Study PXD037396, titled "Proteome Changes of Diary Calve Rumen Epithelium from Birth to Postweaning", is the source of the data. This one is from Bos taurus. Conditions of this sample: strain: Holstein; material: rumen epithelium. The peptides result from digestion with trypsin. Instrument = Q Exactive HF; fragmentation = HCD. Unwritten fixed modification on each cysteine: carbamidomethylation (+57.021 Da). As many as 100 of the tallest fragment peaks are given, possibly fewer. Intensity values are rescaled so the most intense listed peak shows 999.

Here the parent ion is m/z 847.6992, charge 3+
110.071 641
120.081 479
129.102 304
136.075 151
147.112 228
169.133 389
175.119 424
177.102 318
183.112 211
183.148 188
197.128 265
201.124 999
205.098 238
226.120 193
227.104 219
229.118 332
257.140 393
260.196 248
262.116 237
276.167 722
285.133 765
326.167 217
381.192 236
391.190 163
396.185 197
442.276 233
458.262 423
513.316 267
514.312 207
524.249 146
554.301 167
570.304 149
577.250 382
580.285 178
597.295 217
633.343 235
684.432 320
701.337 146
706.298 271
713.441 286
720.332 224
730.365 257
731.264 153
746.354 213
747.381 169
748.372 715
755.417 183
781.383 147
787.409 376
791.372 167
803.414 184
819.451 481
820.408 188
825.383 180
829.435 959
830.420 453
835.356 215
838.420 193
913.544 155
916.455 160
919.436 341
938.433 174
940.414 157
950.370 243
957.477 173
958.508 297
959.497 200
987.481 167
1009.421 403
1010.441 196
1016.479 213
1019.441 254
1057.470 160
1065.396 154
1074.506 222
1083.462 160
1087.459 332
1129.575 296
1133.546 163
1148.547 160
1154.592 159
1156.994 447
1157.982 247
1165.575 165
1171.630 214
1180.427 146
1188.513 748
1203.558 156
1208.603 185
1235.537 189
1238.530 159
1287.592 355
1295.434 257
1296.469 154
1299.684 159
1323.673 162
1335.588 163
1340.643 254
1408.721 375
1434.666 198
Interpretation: EVFEFRPELVDDDDEEADDTR - 99%
Mass error: -2.7 ppm
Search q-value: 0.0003
Protein match: Zinc finger CCCH domain-containing protein 15 (ZC3H15, Q1RMM1)
Species: Bos taurus
Measured neutral mass: 2540.076 Da
Assignments: 201.124: a2; 276.167: y2; 120.081: Imm-F; 1156.994: y19++; 175.119: y1; 577.250: y5; 229.118: b2; 1129.575: b9-H2O; 706.298: y6; 1295.434: y11; 950.370: y8; 1016.479: b8-H2O; 396.185: b6-NH3++; 580.285: int. FEFR; 791.372: b6-NH3; 391.190: y3; 1083.462: y18++; 1065.396: y9; 1180.427: y10